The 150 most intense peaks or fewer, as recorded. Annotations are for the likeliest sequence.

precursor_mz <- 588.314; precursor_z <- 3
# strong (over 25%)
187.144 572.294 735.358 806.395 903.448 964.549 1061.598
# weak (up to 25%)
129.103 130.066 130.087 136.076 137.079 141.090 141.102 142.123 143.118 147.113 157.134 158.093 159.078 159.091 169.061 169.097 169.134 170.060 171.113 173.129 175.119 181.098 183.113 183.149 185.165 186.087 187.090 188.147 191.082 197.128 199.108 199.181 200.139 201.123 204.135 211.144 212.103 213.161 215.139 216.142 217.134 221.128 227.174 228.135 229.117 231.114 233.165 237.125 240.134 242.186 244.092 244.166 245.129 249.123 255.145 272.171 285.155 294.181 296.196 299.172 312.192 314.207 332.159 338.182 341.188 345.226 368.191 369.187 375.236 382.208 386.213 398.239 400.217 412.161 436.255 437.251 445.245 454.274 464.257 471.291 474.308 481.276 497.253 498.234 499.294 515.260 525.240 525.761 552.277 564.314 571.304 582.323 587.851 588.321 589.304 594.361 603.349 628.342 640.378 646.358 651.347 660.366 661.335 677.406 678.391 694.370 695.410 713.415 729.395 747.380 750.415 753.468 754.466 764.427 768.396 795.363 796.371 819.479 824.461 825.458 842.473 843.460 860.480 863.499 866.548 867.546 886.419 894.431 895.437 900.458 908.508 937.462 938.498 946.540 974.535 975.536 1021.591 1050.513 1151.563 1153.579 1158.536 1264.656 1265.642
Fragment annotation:
mz,ion
175.119,y1+
272.171,y2+
386.213,y3+
572.294,y4+
735.358,y5+
806.395,y6+
903.448,y7+
1050.513,y8+
525.761,y8++
1151.563,y9+
1264.656,y10+
215.139,b2+
400.217,b4+
499.294,b5+
713.415,b7+
860.480,b8+
158.093,y1-NH3+
255.145,y2-NH3+
369.187,y3-NH3+
886.419,y7-NH3+
197.128,b2-H2O+
382.208,b4-H2O+
481.276,b5-H2O+
594.361,b6-H2O+
695.410,b7-H2O+
842.473,b8-H2O+
843.460,b8-NH3+
187.144,a2+
244.166,a3+
471.291,a5+
141.102,int. PA-CO
143.118,int. IG-CO
169.097,int. PA
171.113,int. IG
185.165,int. VL-CO
186.087,int. GQ
200.139,int. QV-CO
212.103,int. NP
213.161,int. VL
217.134,int. FP-CO
221.128,int. TF-CO
228.135,int. QV
231.114,int. TF-H2O
245.129,int. FP
249.123,int. TF
285.155,int. GQV
296.196,int. VLT-H2O
299.172,int. IGQ
314.207,int. VLT
332.159,int. PAY
398.239,int. IGQV
136.076,imm. Y
159.091,imm. W
137.079,imm. Y iso1
187.090,int. GQ iso1
188.147,a2+ iso1
216.142,b2+ iso1
Plausible peptides: {"TIGQVLTFPAYWNPR": "confident, 99%"}
PTMs: none; Monoisotopic mass: 1761.9202 Da; Share of listed intensity explained: 57%; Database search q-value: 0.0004; Precursor neutral mass: 1761.920 Da; Residues whose order the peaks leave open: T1-I2, G3-Q4

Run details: The sample under study is from Sordaria macrospora. The sample: material: mycelium; medium: biomalt maize medium (BMM), liquid; time: 3 days growth; extract: anti-TagRFP-T pulldown, in-gel tryptic digest. Digestion of the proteins employed trypsin. Data were collected on Q Exactive HF. Peaks come from MaxQuant's processed lists, in which most multiply charged fragments are given as 1+.